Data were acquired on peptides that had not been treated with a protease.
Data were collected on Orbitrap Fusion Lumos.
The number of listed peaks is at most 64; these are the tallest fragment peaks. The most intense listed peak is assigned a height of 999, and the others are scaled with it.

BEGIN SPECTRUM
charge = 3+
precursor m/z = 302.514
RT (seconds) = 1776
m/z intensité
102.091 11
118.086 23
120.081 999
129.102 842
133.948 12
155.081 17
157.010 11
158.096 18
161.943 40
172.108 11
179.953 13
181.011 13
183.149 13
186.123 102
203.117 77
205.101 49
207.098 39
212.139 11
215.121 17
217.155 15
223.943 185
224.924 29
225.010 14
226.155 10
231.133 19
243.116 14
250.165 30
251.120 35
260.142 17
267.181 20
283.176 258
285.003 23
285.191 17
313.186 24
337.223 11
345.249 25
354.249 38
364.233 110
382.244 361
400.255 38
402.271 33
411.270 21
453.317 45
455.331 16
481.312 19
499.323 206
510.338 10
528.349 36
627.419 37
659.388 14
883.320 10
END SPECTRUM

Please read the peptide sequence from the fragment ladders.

The precursor has m/z 302.514 and charge 3+, which gives a neutral mass of 904.520 Da.

Series: y; read from: C-terminus; start: water plus a proton (19.018):
y1 118.086: +99.068 = V
y2 217.155: +99.069 = V
y3 345.249: +128.094 = K
y4 402.271: +57.022 = G
y5 499.323: +97.052 = P
y6 627.419: +128.096 = K
Spacing between the final y ion and MH+: 278.11 = a gap, perhaps D + Y, or F + M

These steps get as far as {278.11}KPGKVV, leaving the gaps open.

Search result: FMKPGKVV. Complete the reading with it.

278.11 = FM (calculated 278.109)
Whole peptide: calculated 904.520 Da, measured 904.520.

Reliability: near certain
What each peak is: 118.086 y1 +V, 217.155 y2 +V, 345.249 y3 +K, 402.271 y4 +G, 499.323 y5 +P, 250.165 y5++, 627.419 y6 +K, 251.120 a2, 283.176 int KPG, 285.191 int GKV, 382.244 int PGKV, 411.270 int KPGK, 120.081 imm. F